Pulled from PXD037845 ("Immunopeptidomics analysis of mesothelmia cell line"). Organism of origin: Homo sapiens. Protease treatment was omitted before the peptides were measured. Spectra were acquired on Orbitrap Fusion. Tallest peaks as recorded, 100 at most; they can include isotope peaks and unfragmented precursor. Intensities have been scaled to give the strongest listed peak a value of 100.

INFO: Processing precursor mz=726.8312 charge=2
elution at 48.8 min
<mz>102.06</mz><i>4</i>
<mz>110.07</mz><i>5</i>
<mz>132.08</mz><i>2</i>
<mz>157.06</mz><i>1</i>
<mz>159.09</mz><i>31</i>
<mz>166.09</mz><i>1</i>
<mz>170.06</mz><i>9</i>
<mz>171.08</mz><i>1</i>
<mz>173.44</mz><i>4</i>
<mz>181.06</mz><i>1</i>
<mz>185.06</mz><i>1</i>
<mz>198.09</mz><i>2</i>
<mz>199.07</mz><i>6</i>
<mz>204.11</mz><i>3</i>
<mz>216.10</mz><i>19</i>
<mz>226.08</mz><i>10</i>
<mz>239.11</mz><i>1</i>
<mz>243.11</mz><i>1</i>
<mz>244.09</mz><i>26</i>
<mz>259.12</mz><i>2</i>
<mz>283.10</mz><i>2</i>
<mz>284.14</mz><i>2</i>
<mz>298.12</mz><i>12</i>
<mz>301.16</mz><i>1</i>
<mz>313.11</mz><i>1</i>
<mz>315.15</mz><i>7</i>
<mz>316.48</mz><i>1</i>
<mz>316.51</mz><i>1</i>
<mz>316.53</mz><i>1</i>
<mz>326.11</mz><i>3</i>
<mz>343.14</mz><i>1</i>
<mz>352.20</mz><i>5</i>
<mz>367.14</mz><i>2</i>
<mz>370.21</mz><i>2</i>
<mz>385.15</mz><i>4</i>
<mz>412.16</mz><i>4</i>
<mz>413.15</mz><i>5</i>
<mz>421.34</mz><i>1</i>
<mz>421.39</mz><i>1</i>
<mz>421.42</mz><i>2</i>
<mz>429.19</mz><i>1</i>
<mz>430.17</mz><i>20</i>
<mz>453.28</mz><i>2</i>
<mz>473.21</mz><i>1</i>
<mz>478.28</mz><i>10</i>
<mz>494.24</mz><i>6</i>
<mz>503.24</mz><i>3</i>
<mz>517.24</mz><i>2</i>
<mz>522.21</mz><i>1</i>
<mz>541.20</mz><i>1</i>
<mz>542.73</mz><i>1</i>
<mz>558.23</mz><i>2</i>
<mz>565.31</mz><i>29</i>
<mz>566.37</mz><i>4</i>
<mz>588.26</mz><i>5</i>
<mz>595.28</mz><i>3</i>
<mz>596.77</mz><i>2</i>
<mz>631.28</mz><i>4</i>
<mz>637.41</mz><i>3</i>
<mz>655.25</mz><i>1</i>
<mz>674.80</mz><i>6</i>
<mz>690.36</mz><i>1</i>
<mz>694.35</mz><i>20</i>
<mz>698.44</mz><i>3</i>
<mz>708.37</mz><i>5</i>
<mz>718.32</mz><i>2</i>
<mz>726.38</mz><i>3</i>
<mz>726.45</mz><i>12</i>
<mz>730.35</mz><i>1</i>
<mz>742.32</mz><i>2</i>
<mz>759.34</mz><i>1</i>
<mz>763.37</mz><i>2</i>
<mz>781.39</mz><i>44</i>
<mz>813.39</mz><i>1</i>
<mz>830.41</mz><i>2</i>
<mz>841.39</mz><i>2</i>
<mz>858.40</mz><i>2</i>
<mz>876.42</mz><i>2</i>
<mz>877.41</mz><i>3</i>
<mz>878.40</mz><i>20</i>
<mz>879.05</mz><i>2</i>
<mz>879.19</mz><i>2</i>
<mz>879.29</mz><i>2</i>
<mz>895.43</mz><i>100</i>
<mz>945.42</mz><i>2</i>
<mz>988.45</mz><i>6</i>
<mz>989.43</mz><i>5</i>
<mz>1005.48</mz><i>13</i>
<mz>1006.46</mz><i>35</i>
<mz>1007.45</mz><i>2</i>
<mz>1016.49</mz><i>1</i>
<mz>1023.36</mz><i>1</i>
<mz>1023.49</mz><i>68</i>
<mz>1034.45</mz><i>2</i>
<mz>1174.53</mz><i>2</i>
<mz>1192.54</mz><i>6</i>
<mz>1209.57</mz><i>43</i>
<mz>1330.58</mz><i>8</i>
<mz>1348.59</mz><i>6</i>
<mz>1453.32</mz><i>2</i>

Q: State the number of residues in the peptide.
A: 12 residues.

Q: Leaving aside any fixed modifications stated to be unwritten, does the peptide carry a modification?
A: None to report.

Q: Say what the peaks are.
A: 166.09 y1, 478.28 y4, 565.31 y5, 694.35 y6, 781.39 y7, 895.43 y8, 1023.49 y9, 1209.57 y10, 244.09 b2, 430.17 b3, 558.23 b4, 763.37 y7-H2O, 878.40 y8-NH3, 1005.48 y9-H2O, 1006.46 y9-NH3, 503.24 y9-H2O 2+, 1192.54 y10-NH3, 596.77 y10-NH3 2+, 226.08 b2-H2O, 412.16 b3-H2O, 413.15 b3-NH3, 541.20 b4-NH3, 655.25 b5-NH3, 216.10 a2, 718.32 prec-NH3 2+, 243.11 QN internal, 301.16 SGR internal, 315.15 WQ internal, 429.19 WQN internal, 102.06 imm E, 159.09 imm W

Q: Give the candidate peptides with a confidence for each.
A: NEWQNSESGRVF
P(correct): 0.99

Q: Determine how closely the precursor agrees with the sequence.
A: With a calculated m/z of 726.8288, the error comes to +3.4 ppm.

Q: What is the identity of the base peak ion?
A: The ion observed at m/z 895.43 is y8. It represents the last 8 residues (NSESGRVF), charge 1+.